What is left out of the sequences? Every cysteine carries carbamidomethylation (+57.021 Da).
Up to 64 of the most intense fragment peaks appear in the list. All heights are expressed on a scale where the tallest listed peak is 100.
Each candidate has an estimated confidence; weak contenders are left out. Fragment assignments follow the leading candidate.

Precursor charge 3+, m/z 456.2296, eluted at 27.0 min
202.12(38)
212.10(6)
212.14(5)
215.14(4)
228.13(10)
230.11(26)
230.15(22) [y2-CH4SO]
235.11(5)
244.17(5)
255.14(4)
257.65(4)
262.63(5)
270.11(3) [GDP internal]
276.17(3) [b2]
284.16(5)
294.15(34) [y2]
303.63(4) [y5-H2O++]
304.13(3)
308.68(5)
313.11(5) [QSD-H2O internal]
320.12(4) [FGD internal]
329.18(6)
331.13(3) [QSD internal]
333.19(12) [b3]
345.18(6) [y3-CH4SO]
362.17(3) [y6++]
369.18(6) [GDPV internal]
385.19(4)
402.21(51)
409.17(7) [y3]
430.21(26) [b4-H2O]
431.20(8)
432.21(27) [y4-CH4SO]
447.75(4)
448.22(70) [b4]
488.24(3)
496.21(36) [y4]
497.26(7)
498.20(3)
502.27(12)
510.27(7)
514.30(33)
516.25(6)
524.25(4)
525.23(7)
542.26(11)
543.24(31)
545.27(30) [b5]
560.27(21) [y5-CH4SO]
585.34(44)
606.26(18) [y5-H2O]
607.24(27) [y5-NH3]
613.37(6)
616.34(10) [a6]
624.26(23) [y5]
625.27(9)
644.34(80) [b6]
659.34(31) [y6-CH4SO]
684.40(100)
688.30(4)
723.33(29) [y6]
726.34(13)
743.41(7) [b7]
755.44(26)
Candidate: KFGDPVVQSDM[+15.9949]K
Confidence in the match: near certain
Modified residues: oxidation on M11
Molecular formula: C59H95N15O20S
Calculated mass: 1365.6599 Da
Precursor error: +5.2 ppm
Bonds covered: 9 of 11
From protein: Heat shock 70 kDa protein 1A (HSPA1A, P0DMV8)
Position in protein: 77-88
Taxon: Homo sapiens
Neutral mass: 1365.667 Da
Residues the ladder does not order: K1-F2, M11-K12

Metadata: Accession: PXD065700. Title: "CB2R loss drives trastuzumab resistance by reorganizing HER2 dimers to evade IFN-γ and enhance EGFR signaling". The sample comes from Homo sapiens. Sample details: strain: HEK293T; material: cells; genotype: HER2 overexpression. enzyme=trypsin. Tandem mass spectra were obtained on Q Exactive by means of HCD fragmentation.